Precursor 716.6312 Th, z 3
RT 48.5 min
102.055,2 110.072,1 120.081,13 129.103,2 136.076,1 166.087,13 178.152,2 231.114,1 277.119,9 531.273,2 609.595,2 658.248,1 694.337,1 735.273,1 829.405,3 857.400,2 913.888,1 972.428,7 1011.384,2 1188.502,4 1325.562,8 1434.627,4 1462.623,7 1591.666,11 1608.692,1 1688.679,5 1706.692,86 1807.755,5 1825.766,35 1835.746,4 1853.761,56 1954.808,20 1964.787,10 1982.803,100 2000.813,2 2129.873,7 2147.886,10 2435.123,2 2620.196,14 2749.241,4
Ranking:
1. KRMDYYDSEHHEDFEF - 0.99
Modifications: none | Formula: C95H126N24O32S | Calculated mass: 2146.8691 Da | Precursor error: +1.3 ppm | Intensity explained: 90% | Backbone bonds with an ion: 11 of 15 | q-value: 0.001
Labelled peaks:
y1	166.09
b4	531.27
b5	694.34
b6	857.40
b7	972.43
b9	1188.50
b10	1325.56
b11	1462.62
b12	1591.67
b13	1706.69
b14	1853.76
b15	1982.80
y2-H2O	277.12
b13-H2O	1688.68
b14-H2O	1835.75
b15-H2O	1964.79
a6	829.41
a11	1434.63
a14	1825.77
a15	1954.81
precursor	2147.89
E immonium	102.06
H immonium	110.07
F immonium	120.08
Y immonium	136.08

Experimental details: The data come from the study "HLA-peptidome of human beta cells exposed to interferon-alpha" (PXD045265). The biological material was derived from Homo sapiens. Conditions of this sample: strain: ECN90 beta-cell line; material: pancreatic beta cells; treatment: interferon-alpha; fraction: odd HPLC fractions pool. Was there a digestion step? No, the peptides were measured without protease treatment. Data acquired on Q Exactive HF.